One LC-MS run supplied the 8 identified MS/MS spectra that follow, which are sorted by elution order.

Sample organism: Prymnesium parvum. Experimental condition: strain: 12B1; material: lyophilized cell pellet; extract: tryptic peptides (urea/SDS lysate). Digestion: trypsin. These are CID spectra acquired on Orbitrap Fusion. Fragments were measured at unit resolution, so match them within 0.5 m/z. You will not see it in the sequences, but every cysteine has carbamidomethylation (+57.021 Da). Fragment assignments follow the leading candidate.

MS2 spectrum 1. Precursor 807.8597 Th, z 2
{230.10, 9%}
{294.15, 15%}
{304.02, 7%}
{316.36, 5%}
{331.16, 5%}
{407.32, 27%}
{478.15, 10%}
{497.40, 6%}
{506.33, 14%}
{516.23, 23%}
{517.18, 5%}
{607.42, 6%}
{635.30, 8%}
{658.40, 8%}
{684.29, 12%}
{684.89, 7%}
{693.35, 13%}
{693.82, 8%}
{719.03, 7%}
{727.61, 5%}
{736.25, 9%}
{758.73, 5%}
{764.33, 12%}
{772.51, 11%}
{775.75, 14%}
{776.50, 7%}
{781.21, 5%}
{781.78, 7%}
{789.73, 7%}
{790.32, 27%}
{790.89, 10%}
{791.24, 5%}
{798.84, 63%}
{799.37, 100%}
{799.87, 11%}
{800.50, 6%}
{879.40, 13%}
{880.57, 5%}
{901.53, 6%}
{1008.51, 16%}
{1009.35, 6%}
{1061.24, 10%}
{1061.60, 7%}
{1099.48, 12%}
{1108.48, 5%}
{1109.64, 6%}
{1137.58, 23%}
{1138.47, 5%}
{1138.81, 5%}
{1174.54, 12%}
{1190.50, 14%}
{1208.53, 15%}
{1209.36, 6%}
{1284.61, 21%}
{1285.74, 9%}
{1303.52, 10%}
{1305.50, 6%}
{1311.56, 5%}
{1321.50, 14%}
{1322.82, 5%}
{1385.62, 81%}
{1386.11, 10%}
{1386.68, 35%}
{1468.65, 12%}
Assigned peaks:
mz,ion
230.10,b2
294.15,y2
331.16,b3
407.32,y3
478.15,b4
506.33,y4
607.42,b5
635.30,y5
684.29,y11-H2O 2+
693.35,y11 2+
736.25,b6
764.33,y6
798.84,p-H2O 2+
879.40,y7
880.57,y7 isotope
1008.51,y8
1009.35,y8 isotope
1137.58,y9
1138.47,y9 isotope
1190.50,b10-H2O
1208.53,b10
1209.36,b10 isotope
1284.61,y10
1285.74,y10 isotope
1303.52,b11-H2O
1321.50,b11
1385.62,y11
1468.65,b12
Call: TQTM(ox)EEDEEVLFK (0.99)

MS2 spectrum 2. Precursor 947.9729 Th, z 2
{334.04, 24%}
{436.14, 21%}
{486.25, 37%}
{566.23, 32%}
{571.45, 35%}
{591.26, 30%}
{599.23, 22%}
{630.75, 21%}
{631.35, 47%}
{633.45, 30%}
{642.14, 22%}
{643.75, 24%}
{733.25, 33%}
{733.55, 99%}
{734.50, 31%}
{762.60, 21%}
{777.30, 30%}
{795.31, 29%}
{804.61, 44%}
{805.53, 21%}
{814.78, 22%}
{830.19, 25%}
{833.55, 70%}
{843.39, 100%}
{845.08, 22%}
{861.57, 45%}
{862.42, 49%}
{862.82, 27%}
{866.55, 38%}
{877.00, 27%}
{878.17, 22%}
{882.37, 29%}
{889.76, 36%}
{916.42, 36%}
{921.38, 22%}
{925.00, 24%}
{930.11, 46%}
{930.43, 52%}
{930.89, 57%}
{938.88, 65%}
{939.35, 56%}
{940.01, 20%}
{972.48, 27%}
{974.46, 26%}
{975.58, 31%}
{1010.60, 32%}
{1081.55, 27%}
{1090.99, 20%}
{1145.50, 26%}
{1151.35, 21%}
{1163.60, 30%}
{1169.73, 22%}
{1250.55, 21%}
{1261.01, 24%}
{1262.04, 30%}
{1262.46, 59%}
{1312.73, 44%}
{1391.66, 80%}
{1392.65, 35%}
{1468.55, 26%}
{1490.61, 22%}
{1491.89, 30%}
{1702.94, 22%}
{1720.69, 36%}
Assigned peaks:
mz,ion
486.25,b4-H2O
633.45,b5
733.55,y6
734.50,y6 isotope
804.61,y7
805.53,y7 isotope
861.57,y8
921.38,b7
938.88,p-H2O 2+
974.46,y9
1145.50,b10-NH3
1262.46,y11
1391.66,y12
1392.65,y12 isotope
1490.61,y13
1702.94,b15-H2O
1720.69,b15
Call: EFKVECQIGAPQVAYR (0.99)

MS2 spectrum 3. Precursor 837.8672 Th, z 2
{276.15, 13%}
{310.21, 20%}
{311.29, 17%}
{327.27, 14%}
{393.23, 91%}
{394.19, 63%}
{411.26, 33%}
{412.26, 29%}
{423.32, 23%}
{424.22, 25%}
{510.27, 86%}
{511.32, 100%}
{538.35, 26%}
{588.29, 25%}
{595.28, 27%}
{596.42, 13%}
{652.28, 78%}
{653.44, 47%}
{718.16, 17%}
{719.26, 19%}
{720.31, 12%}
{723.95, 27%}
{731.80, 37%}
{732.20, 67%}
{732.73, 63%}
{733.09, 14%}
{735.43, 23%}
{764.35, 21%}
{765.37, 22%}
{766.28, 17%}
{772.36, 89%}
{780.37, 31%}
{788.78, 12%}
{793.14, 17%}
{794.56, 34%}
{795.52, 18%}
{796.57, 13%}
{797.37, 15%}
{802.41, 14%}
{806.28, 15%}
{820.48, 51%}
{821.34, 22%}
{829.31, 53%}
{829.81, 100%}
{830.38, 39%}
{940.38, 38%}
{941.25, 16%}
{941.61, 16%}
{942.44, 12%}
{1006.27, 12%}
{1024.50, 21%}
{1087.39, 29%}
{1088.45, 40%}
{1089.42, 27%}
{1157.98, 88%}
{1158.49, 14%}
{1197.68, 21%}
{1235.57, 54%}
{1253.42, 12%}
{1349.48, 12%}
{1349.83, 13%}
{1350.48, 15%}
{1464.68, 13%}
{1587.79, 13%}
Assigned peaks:
mz,ion
276.15,y2
310.21,b3-NH3
327.27,b3
423.32,y3 or b4-H2O
424.22,b4-NH3
538.35,y4
588.29,b5
595.28,y5
596.42,y5 isotope
652.28,y6
732.20,y12 2+
735.43,b6
780.37,y7
829.31,p-H2O 2+
829.81,p-NH3 2+
940.38,y8
941.25,y8 isotope
1087.39,y9
Call: VINNFM(ox)CQGGDFTR (0.99)

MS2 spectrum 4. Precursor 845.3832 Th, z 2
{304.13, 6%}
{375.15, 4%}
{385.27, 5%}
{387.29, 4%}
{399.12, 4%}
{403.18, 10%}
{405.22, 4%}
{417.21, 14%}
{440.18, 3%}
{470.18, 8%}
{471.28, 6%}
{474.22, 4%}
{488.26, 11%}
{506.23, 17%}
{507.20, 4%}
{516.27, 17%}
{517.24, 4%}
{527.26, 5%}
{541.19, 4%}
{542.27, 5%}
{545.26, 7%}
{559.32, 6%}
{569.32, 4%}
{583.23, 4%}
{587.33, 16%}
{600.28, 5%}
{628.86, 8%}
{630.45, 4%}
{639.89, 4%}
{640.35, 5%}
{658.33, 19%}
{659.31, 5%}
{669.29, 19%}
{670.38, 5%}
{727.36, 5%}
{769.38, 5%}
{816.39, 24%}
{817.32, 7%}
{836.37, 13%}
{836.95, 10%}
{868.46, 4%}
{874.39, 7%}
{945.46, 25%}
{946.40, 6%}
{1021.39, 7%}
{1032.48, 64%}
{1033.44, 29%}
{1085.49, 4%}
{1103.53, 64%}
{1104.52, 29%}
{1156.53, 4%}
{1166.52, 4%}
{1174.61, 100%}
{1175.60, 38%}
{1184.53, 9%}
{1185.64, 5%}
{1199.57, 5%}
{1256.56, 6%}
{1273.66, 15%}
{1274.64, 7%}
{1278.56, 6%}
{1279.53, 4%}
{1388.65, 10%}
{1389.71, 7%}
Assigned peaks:
mz,ion
387.29,y3-H2O
399.12,b4-H2O
405.22,y3
417.21,b4
488.26,a5 or y4-H2O
506.23,y4
507.20,y4 isotope
516.27,b5
517.24,b5 isotope
559.32,a6
569.32,b6-H2O
587.33,b6
630.45,a7
640.35,b7-H2O
658.33,b7
659.31,b7 isotope
669.29,y5
670.38,y5 isotope
727.36,b8-H2O
816.39,y6
817.32,y6 isotope
836.37,p-H2O 2+
874.39,b9
945.46,y7
946.40,y7 isotope
1021.39,b10
1032.48,y8
1033.44,y8 isotope
1085.49,y9-H2O
1103.53,y9
1104.52,y9 isotope
1166.52,b11-H2O
1174.61,y10
1175.60,y10 isotope
1184.53,b11
1185.64,b11 isotope
1256.56,y11-NH3
1273.66,y11
1274.64,y11 isotope
1388.65,y12
1389.71,y12 isotope
Call: IGMDVAASEFYTEEK (0.99)

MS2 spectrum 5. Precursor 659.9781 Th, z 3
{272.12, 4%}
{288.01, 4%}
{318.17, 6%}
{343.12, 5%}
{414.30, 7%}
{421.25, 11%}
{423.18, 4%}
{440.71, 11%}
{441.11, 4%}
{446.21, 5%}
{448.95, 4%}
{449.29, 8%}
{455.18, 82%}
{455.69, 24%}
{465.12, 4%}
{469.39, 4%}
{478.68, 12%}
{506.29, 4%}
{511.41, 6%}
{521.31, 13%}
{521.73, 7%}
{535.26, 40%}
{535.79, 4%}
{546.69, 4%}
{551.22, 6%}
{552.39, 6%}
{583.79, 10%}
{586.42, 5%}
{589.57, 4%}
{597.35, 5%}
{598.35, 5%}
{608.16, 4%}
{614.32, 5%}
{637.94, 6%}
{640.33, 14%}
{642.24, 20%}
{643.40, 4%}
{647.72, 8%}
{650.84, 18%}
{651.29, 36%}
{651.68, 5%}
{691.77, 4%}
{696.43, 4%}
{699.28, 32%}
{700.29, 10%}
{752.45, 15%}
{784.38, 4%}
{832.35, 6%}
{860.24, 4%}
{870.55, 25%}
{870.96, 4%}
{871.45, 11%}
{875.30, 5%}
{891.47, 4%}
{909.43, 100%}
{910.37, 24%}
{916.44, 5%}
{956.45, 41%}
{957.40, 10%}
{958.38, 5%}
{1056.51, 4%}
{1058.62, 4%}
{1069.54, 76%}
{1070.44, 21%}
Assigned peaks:
mz,ion
455.18,y8 2+
478.68,b8 2+
535.26,b9 2+
583.79,b10 2+
640.33,b11 2+
642.24,y5
643.40,y5 isotope
699.28,y6
700.29,y6 isotope
909.43,y8
910.37,y8 isotope
916.44,b16 2+
956.45,b8
957.40,b8 isotope
1069.54,b9
1070.44,b9 isotope
Call: DISLVHCMIPLGSCTM(ox)K (0.99)

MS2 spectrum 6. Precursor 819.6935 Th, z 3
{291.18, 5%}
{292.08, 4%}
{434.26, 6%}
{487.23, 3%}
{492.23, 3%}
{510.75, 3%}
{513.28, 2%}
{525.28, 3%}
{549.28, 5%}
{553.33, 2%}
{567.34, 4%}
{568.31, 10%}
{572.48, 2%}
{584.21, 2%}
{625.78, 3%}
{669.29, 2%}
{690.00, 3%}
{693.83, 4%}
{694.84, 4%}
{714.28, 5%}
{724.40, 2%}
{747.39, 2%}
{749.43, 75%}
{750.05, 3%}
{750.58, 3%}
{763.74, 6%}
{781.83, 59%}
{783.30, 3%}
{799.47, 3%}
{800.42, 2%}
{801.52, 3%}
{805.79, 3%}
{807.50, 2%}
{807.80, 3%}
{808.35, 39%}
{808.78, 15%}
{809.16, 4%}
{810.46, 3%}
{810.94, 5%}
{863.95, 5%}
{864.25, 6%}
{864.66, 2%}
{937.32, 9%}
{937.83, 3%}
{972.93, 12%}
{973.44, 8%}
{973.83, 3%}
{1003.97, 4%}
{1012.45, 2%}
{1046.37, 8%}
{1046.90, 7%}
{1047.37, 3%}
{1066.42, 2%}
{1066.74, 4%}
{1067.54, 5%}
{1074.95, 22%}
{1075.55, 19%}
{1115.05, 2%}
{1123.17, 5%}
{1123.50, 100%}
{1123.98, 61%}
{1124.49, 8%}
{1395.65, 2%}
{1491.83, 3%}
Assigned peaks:
mz,ion
291.18,b3-H2O
434.26,y3
513.28,b5
549.28,y4
567.34,b6-NH3
568.31,y9 2+
584.21,b6
749.43,y6
781.83,y20 3+
863.95,y14 2+
937.32,y15 2+
972.93,y16 2+
1012.45,b18 2+
1046.37,y17 2+
1074.95,y18 2+
1123.50,y19 2+
Call: NPPGFAFVTFEDDRDAEDCVR (0.99)

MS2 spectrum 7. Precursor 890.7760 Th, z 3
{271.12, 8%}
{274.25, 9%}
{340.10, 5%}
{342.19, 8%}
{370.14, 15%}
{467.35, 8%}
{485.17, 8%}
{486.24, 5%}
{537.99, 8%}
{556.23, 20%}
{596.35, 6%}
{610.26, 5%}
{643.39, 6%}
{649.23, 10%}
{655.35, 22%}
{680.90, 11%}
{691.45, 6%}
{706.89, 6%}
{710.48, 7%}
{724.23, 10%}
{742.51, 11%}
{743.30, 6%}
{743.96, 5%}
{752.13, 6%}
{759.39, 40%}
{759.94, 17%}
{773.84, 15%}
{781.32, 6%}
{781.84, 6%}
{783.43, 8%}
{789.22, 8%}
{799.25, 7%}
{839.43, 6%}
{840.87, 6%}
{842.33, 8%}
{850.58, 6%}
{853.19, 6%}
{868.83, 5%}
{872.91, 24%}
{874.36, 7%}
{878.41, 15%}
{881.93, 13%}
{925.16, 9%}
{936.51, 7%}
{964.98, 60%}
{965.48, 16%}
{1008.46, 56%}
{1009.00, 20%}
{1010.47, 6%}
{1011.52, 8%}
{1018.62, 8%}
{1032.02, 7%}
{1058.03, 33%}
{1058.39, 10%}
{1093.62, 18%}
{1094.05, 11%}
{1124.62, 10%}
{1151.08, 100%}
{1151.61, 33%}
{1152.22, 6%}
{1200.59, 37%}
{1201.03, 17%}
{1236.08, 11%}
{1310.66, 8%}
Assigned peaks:
mz,ion
271.12,b4
274.25,y2
342.19,a5
370.14,b5
485.17,b6
556.23,b7
649.23,y5
655.35,b8
680.90,y12 2+
759.39,y6-H2O
773.84,y13 2+
781.32,b10-H2O
799.25,b10
878.41,y7
936.51,y16 2+
964.98,y17 2+
965.48,y8
1008.46,y18 2+
1011.52,b12 or b21 2+
1058.03,y19 2+
1093.62,y20 2+
1124.62,b13
1151.08,y21 2+
1200.59,y22 2+
1236.08,y23 2+
1310.66,b14
Call: AGAAVDAVSGVIIWGNHSSTQYPDVR (0.99)

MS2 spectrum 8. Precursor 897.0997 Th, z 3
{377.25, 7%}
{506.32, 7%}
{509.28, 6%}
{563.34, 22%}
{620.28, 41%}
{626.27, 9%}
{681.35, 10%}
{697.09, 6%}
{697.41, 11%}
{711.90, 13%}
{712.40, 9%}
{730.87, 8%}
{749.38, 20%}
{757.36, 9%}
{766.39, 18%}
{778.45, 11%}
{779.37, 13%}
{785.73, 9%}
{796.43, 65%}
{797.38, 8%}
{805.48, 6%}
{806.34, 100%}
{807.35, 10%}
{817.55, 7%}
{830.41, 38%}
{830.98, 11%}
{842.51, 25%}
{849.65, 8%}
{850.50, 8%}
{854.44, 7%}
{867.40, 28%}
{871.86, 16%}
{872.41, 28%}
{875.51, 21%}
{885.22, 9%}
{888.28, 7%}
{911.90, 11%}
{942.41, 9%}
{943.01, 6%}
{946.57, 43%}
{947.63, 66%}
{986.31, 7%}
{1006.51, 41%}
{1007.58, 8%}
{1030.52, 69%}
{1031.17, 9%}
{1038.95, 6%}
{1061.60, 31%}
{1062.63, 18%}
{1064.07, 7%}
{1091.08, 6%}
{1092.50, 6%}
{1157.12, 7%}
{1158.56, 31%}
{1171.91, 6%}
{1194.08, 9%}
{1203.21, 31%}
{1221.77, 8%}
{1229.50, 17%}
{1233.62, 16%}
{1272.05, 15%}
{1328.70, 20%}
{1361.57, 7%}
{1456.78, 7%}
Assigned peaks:
mz,ion
377.25,y3
506.32,y4
563.34,y5
620.28,y6
626.27,b6
681.35,y14 2+
697.41,b7
730.87,y15 2+
749.38,y7
757.36,b16 2+
766.39,y16 2+
778.45,b8-H2O
779.37,b8-NH3
785.73,b17 2+
796.43,b8
797.38,b8 isotope
806.34,y8
807.35,y8 isotope
830.41,y18 2+
842.51,b18 2+
867.40,b9
875.51,y9-H2O
911.90,y19 2+
942.41,b20 2+
947.63,y20 2+
1006.51,y10
1007.58,y10 isotope
1030.52,b10
1064.07,b23 2+
1092.50,b24 2+
1157.12,b25 2+
1158.56,b12
1194.08,y25-H2O 2+
1203.21,y25 2+
1221.77,b26 2+
1229.50,b13
1233.62,y13
1272.05,b27 2+
1328.70,b14
1361.57,y14
1456.78,b15
Call: GINPDEAVAYGAAVQGGILSGEGGEETK (0.99)